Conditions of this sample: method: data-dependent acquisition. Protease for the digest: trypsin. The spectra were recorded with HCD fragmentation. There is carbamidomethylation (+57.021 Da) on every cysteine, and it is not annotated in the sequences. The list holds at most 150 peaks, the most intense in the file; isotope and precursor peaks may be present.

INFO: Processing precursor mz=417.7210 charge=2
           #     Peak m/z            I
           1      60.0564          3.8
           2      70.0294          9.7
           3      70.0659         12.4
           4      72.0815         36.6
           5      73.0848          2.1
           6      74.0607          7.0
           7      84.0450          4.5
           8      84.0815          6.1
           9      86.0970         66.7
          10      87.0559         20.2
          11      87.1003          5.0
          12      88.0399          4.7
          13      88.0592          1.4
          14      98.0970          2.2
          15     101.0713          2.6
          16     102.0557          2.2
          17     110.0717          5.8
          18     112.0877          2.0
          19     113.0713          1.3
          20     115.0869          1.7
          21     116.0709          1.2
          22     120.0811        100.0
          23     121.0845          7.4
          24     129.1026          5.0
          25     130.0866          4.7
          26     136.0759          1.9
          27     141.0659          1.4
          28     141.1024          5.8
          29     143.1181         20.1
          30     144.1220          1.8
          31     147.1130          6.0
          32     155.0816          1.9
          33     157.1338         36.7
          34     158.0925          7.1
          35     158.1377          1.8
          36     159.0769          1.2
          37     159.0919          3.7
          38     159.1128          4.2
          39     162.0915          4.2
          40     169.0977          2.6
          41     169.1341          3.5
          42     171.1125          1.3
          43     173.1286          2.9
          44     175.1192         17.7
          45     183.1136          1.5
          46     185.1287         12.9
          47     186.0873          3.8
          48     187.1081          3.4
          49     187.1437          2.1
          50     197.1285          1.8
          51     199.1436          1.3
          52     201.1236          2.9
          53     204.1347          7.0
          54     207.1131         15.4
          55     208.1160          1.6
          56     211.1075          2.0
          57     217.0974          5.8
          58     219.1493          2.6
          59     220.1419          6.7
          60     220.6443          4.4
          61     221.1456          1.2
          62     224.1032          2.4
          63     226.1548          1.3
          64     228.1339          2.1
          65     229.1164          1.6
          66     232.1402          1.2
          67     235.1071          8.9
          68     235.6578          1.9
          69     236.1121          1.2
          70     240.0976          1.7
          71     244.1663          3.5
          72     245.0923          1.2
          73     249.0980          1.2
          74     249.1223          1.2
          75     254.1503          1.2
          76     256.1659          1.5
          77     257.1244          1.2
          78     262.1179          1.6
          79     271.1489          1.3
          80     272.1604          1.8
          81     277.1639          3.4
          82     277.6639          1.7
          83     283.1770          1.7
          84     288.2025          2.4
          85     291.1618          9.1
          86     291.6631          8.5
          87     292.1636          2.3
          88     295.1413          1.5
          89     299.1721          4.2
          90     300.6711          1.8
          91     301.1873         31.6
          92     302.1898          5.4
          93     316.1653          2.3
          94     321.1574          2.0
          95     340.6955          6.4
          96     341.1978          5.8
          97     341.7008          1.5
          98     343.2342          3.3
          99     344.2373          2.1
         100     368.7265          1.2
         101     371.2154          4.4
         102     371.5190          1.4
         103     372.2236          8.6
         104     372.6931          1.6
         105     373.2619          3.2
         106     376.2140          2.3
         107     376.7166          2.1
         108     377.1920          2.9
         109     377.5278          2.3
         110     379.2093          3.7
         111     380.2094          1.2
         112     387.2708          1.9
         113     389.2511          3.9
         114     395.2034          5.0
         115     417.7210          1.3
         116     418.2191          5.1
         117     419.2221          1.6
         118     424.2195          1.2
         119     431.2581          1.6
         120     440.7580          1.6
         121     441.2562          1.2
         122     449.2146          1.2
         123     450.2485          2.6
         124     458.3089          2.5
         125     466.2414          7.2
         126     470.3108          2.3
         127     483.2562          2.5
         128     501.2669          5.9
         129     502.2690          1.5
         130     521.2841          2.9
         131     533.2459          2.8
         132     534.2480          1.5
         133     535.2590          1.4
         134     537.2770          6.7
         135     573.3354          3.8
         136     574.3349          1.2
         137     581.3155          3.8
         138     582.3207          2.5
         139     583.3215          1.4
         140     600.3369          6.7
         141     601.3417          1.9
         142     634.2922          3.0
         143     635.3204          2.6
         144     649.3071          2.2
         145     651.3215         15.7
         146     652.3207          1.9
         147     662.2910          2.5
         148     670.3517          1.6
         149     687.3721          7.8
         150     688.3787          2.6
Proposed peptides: none found
Neutral mass: 833.427 Da